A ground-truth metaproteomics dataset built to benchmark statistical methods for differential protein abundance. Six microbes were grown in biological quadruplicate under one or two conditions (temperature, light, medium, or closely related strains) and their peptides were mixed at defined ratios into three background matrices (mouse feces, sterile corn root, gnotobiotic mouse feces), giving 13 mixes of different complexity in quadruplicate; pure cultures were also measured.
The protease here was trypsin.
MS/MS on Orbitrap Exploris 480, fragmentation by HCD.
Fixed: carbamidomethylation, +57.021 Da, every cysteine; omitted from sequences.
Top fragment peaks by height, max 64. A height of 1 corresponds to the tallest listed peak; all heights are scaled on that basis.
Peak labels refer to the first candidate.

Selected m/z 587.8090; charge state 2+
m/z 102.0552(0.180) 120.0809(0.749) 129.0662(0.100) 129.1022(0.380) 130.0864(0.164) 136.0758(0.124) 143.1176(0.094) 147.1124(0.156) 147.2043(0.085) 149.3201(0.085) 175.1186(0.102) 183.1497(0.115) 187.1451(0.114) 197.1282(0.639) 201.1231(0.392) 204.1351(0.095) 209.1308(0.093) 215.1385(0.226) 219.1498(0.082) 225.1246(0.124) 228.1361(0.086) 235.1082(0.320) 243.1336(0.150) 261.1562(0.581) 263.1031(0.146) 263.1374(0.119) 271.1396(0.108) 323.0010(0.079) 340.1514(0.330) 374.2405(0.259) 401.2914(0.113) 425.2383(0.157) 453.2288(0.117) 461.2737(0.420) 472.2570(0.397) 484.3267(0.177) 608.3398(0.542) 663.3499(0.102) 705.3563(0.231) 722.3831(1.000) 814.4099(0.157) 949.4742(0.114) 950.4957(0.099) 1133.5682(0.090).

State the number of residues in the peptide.
Its length is 11 residues.

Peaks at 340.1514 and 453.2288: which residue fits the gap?
The observed gap, 113.0774, agrees with the residue mass of leucine or isoleucine (L/I), 113.0841.

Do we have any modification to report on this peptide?
Yes. Modification list: cyclisation to pyroglutamate on the N-terminus.

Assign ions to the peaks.
y1 at 147.1124, y2 at 204.1351, y3 at 261.1562, y4 at 374.2405, y5 at 461.2737, y6 at 608.3398, y7 at 722.3831, y9 at 950.4957, b2 at 225.1246, b3 at 340.1514, b4 at 453.2288, y1-H2O at 129.1022, y1-NH3 at 130.0864, y7-NH3 at 705.3563, a2 at 197.1282, a4 at 425.2383, internal-SL at 201.1231, internal-LN at 228.1361, internal-FS at 235.1082, imm. F at 120.0809

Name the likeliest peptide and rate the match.
[Gln->pyro-Glu]-QIDLNFSLGGK - 0.99

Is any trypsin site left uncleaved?
No missed sites.

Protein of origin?
Short-chain dehydrogenase/oxidoreductase (RL1748, Q1MIG7, Rhizobium johnstonii), residues 6 to 16 (shared; other genes: 2).

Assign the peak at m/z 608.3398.
The annotation at m/z 608.3398 is y6, which stands for the last 6 residues (FSLGGK), charge 1+.